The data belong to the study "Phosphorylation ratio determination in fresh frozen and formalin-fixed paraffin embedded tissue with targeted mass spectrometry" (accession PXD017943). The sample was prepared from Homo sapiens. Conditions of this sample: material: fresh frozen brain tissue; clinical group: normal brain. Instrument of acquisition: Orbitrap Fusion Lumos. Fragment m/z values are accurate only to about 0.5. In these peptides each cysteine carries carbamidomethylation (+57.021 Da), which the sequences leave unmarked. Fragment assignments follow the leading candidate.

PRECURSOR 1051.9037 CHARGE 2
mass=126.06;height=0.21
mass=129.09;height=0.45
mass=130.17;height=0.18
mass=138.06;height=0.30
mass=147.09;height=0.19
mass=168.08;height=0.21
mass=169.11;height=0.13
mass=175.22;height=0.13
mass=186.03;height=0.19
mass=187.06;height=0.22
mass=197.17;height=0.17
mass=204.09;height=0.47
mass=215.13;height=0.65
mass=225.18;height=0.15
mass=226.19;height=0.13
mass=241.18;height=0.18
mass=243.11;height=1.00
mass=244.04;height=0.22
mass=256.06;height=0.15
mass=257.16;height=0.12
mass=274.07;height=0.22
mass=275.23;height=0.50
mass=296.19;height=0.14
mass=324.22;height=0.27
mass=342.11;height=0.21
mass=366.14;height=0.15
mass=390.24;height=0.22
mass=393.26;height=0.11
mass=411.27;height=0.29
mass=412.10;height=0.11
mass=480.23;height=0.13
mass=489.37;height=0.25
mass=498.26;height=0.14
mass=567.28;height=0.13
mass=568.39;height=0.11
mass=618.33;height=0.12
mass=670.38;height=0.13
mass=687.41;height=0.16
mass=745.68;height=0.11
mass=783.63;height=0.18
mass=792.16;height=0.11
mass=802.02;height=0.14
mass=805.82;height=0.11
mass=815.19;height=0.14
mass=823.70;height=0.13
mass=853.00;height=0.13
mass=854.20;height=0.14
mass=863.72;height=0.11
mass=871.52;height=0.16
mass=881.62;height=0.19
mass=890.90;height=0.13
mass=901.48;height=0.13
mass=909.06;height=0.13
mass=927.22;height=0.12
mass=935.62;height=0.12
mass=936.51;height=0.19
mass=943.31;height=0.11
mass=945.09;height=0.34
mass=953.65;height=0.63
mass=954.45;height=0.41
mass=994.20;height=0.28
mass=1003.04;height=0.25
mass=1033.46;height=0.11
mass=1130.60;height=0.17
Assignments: y1 = 147.09, y2 = 275.23, y3 = 390.24, y4 = 489.37, y5 = 618.33, b2 = 243.11, b3 = 342.11, y1-H2O = 129.09, y6-H3PO4 = 687.41, b2-H2O = 225.18, b3-H2O = 324.22, b4-H2O = 411.27, b5-H2O = 498.26, a2 = 215.13, precursor-H3PO4(2+) = 1003.04, b4-H2O isotope = 412.10
Rank 1: ELVSSSSSGSDS(ph)DS(ph)EVDKK
Confidence: 20%
Next best: ELVSSSSSGS(ph)DSDS(ph)EVDKK, probability 20%; ELVSSSS(ph)SGSDSDS(ph)EVDKK, probability 15%; ELVSSSSS(ph)GSDSDS(ph)EVDKK, probability 10%
The doubt is over which residue is modified.